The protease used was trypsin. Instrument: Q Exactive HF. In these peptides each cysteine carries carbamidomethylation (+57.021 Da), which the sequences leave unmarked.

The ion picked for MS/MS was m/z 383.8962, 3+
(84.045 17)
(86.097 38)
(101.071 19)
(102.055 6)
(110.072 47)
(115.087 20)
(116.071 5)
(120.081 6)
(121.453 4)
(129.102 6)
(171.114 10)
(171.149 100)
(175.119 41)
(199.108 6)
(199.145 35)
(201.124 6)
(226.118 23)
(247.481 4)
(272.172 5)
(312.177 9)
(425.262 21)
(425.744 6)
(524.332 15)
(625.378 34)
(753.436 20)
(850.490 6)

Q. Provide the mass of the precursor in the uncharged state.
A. Mass (neutral) 1148.667 Da, computed as (m/z − 1.00728) × 3.

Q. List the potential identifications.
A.
* VVTPQTVLHR (prob. 0.99)

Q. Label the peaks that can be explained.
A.
171.15: a2
110.07: imm H
175.12: y1
86.10: imm L/I
199.15: b2
625.38: y5
226.12: internal PQ
425.26: y3
753.44: y6
101.07: imm Q
84.05: imm Q-NH3
524.33: y4
171.11: internal TP-CO
312.18: y2
201.12: internal VT
199.11: internal TP
850.49: y7
425.74: y7++

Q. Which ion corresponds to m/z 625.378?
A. m/z 625.378 is y5: the last 5 residues (TVLHR), charge 1+.

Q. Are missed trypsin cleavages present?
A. No missed cleavages.

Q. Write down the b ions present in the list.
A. b2.

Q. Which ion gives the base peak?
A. For m/z 171.149, the assignment is a2: the first 2 residues (VV), charge 1+, minus CO.